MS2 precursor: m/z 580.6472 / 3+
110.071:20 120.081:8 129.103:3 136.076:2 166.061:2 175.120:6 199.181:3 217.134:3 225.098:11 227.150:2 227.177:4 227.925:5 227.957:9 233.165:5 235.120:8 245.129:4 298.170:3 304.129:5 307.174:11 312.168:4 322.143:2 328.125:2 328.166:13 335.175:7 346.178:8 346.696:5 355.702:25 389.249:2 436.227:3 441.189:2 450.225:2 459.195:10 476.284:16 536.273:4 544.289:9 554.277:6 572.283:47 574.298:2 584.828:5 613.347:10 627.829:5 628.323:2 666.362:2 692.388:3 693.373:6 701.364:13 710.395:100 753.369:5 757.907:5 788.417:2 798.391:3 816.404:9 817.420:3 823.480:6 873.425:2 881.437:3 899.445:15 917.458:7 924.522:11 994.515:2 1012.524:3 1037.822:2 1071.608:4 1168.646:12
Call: HSSFLPFTIPHSTIR, probability 0.99
PTMs: none
Monoisotopic mass: 1738.9155 Da
Precursor error: +2.5 ppm
Matched intensity: 82%
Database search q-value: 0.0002
Protein's organism: Heterocephalus glaber
Measured neutral mass: 1738.920 Da
Order taken from the database: H1-S2, S3-F4, T13-I14
Ions assigned: 710.40 y6 | 572.28 b5 | 355.70 y6^2+ | 110.07 imm(H) | 476.28 y4 | 899.45 b8-H2O | 328.17 int. PFT-H2O | 1168.65 y10 | 924.52 y8 | 307.17 y5^2+ | 225.10 b2 | 459.20 b4 | 613.35 y5 | 816.40 b7 | 544.29 a5 | 235.12 int. PH | 346.18 int. PFT | 120.08 imm(F) | 917.46 b8 | 335.18 b6^2+ | 823.48 y7 | 554.28 b5-H2O | 175.12 y1 | 693.37 y6-NH3 | 346.70 y6-H2O^2+ | 304.13 int. SSF-H2O | 584.83 y10^2+ | 1071.61 y9 | 245.13 int. PF | 798.39 b7-H2O | 692.39 y6-H2O | 217.13 int. PF-CO | 1012.52 b9-H2O | 298.17 y5-H2O^2+ | 450.23 b8-H2O^2+ | 389.25 y3 | 441.19 b4-H2O | 322.14 int. SSF

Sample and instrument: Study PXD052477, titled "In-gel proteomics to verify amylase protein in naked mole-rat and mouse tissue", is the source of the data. Species listed for the study: Mus musculus and Heterocephalus glaber. Recorded for this sample: extract: in-gel tryptic digest. Digestion of the proteins employed trypsin. How were the spectra acquired? On Orbitrap Exploris 480, using HCD.